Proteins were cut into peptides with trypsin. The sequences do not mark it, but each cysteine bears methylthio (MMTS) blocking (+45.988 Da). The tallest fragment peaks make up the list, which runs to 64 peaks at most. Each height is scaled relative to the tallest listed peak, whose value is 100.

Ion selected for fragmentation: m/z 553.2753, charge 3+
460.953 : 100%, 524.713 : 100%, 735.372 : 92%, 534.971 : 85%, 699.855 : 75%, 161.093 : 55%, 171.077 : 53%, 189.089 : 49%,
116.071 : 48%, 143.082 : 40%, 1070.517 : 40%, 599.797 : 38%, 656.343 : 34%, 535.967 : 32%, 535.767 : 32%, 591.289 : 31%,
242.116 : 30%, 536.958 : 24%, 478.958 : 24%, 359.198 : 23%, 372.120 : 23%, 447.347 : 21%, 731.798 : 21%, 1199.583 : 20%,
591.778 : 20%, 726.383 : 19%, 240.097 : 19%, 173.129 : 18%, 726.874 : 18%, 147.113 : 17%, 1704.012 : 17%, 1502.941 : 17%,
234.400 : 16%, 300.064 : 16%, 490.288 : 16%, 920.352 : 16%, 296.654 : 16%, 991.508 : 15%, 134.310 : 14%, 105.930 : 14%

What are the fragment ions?
147.113 (y1), 161.093 (a2), 171.077 (b2-H2O), 189.089 (b2), 242.116 (b3-H2O), 359.198 (y3), 535.767 (y9 2+), 591.289 (y10-NH3 2+), 599.797 (y10 2+), 656.343 (y11 2+), 699.855 (y12 2+), 726.383 (y6), 735.372 (y13 2+), 1070.517 (y9)

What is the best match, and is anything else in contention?
1) STASIQTNERPNPDK, secure, 99%

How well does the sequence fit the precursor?
Calculated m/z 553.2762 implies an error of -1.6 ppm.